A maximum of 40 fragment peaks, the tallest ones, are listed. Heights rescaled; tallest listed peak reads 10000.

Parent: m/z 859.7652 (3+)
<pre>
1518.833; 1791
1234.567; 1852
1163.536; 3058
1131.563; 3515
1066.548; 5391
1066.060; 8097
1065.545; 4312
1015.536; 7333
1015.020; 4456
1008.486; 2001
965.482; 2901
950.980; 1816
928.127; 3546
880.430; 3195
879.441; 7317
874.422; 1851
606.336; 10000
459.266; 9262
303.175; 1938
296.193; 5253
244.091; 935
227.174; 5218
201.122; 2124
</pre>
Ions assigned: 227.174 (b2+), 303.175 (y2+), 459.266 (y4+), 606.336 (y5+), 879.441 (y7+), 1008.486 (y8+)
Candidate peptides:
1) LLLLSDGVIDTADDQEC[+57.0215]LFGVQR (highly likely, 90%)
Calculated monoisotopic mass: 2576.2792 Da
Intensity explained: 37%
Bond coverage: 6 of 22
Measured neutral mass: 2576.274 Da

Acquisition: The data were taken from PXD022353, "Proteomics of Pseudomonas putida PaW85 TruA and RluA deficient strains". Sample organism: Pseudomonas putida KT2440. Sample conditions: strain: PaW85 (KT2440 isogenic); material: whole cells; genotype: truA deletion; medium: M9 glucose + casamino acids; time: mid-log phase. Proteins were cut into peptides with trypsin. MS used: LTQ Orbitrap XL.